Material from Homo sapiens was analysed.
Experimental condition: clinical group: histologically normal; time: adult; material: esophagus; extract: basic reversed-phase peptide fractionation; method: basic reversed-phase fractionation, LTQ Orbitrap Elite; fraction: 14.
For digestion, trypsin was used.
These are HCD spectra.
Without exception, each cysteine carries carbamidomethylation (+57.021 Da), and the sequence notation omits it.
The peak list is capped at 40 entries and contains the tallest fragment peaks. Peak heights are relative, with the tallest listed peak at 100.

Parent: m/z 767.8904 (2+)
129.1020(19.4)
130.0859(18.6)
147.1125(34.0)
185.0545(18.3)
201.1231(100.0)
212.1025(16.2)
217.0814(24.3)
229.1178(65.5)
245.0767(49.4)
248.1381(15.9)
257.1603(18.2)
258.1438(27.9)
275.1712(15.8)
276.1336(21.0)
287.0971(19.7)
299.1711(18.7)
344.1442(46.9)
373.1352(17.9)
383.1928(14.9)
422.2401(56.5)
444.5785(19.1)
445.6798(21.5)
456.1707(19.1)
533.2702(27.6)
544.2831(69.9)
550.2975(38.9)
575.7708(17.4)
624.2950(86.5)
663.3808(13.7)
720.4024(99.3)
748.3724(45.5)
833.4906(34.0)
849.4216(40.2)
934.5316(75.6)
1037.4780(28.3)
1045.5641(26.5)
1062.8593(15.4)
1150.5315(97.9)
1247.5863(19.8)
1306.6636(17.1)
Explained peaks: 147.1125 is y1 +K; 275.1712 is y2 +Q; 422.2401 is y3 +F; 550.2975 is y4 +Q; 663.3808 is y5 +L; 720.4024 is y6 +G; 833.4906 is y7 +L; 934.5316 is y8 +T; 1306.6636 is y11 +DEQ; 229.1178 is b2 +VE; 344.1442 is b3 +D; 129.1020 is y1-H2O; 130.0859 is y1-NH3; 257.1603 is y2-H2O; 258.1438 is y2-NH3; 533.2702 is y4-NH3; 1045.5641 is y9-NH3; 201.1231 is a2; 217.0814 is internal-ED-CO; 245.0767 is internal-ED; 248.1381 is internal-QF-CO; 276.1336 is internal-QF; 299.1711 is internal-GLQ; 373.1352 is internal-DEQ
Suggested sequence: VEDEQTLGLQFQK (almost certain, 99%)
Modified residues: none; Chemical formula: C67H107N17O24; Share of listed intensity explained: 62%; Species: Homo sapiens; Measured neutral mass: 1533.766 Da